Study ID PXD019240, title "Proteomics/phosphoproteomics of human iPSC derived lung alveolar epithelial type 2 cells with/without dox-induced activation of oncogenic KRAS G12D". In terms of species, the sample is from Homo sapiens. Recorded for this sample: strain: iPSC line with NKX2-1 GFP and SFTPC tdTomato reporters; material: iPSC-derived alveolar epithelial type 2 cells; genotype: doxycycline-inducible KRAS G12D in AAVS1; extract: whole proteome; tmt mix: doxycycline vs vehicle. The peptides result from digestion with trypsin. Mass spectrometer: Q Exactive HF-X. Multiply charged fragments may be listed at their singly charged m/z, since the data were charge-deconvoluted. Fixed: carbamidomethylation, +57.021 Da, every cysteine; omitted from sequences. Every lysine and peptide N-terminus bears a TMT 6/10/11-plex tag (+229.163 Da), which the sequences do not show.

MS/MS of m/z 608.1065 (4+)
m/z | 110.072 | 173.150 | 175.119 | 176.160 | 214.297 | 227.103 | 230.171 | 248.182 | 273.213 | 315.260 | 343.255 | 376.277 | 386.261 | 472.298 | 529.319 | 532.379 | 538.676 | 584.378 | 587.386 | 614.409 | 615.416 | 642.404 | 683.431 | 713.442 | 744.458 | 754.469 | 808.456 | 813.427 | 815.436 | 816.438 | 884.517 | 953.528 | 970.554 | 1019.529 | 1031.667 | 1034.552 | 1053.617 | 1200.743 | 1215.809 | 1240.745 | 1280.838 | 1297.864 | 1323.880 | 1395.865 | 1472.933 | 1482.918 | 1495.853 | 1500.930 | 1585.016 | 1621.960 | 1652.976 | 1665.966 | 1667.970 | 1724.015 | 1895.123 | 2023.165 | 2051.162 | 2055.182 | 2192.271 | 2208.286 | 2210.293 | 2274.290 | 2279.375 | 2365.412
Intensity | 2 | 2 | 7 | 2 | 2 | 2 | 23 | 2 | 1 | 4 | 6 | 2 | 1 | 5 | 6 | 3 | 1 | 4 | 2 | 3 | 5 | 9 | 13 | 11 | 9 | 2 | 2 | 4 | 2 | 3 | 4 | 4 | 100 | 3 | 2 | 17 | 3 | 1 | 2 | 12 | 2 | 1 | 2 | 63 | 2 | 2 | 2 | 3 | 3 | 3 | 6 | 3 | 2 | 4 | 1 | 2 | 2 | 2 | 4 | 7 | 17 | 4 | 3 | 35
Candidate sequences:
#1 IEGLAPKLDPEEM[Oxidation]KR	confident, 99%
Precursor mass error: +0.0 ppm | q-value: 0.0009 | Protein match: Mitochondrial import receptor subunit TOM5 homolog (TOMM5, Q8N4H5) | Protein's organism: Homo sapiens
Marked peaks:
175.119	y1
227.103	int PE
230.171	tag ion
315.260	a1
343.255	b1
472.298	b2
529.319	b3
532.379	y2
584.378	b7^2
614.409	a4
615.416	y3-CH4SO
642.404	b4
683.431	int PKLD
713.442	b5
744.458	y4-CH4SO
808.456	y4
970.554	y13-H2O^2
1034.552	y6
1280.838	b8
1395.865	b9
1621.960	b11
1652.976	y10-CH4SO
1724.015	y11-CH4SO
2023.165	y14-CH4SO